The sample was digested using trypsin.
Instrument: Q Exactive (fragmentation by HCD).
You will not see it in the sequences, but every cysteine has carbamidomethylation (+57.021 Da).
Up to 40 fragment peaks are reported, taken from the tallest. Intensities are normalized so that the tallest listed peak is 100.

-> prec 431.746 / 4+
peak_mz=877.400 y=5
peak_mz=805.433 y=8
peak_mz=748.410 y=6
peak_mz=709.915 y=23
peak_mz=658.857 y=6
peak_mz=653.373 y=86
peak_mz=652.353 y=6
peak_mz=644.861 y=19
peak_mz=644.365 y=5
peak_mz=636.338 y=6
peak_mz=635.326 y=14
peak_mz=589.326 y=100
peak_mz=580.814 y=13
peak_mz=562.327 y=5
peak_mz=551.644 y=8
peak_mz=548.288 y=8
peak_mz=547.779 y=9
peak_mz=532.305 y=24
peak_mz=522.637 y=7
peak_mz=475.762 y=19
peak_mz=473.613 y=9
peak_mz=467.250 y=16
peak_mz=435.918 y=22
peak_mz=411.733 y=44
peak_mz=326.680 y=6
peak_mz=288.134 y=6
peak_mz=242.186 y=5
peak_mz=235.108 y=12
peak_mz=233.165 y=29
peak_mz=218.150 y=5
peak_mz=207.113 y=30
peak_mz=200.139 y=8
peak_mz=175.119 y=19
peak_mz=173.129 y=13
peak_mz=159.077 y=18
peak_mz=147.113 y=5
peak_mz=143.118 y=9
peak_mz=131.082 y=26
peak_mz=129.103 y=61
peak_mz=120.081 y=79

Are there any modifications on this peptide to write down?
None.

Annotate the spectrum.
175.119	y1
652.353	y5
326.680	y5++
411.733	y7++
475.762	y8++
532.305	y9++
589.326	y10++
653.373	y11++
435.918	y11+++
709.915	y12++
473.613	y12+++
522.637	y13+++
551.644	y14+++
159.077	b2
635.326	y5-NH3
748.410	y6-NH3
805.433	y7-NH3
467.250	y8-NH3++
580.814	y10-NH3++
644.365	y11-H2O++
644.861	y11-NH3++
288.134	b3-H2O
131.082	a2
207.113	int(SF-CO)
235.108	int(SF)
242.186	int(IK)
120.081	immonium F

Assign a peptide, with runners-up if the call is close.
  ASFIKNLQGISSFRR - very high

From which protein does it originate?
Collagen alpha-2(VI) chain (COL6A2, P12110), residues 116 to 130.

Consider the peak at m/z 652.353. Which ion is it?
What appears at m/z 652.353 is y5, namely the last 5 residues (SSFRR), charge 1+.

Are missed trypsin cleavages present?
It contains 2, located after K5 and R14.